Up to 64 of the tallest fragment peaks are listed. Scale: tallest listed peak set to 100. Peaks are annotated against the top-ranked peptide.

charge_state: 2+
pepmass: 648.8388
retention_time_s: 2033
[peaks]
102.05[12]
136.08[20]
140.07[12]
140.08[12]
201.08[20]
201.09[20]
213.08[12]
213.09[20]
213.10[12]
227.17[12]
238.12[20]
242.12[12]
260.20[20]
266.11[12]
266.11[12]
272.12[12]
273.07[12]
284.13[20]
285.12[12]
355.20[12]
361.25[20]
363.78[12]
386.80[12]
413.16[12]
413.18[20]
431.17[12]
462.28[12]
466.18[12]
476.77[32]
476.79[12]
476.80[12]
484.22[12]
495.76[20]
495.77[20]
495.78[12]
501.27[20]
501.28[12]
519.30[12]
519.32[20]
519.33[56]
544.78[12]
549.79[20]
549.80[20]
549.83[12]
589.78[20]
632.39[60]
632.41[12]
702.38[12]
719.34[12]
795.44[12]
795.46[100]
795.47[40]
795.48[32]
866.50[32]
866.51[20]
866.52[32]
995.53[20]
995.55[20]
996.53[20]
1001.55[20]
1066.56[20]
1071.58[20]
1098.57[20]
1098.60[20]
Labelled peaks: 102.05 (a1), 136.08 (imm(Y)), 213.08 (b2-H2O), 260.20 (y2), 272.12 (AEA internal), 284.13 (b3-H2O), 361.25 (y3), 413.16 (b4-H2O), 431.17 (b4), 462.28 (y4), 484.22 (b5-H2O), 501.28 (y5-H2O), 519.32 (y5), 632.39 (y6), 795.46 (y7), 866.50 (y8), 995.55 (y9), 1066.56 (y10)
Leading candidate: ETAEAYLGTTIK - confident
Elemental formula: C57H93N13O21
Precursor error: +1.7 ppm
Cleavages seen: 9 of 11
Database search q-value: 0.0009
Order taken from the database: E1-T2, I11-K12

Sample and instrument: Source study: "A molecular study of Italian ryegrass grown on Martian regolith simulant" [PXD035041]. Species sampled: Lolium multiflorum. Experimental condition: material: root. The protein sample was treated with trypsin for digestion. Acquisition was done on TripleTOF 6600.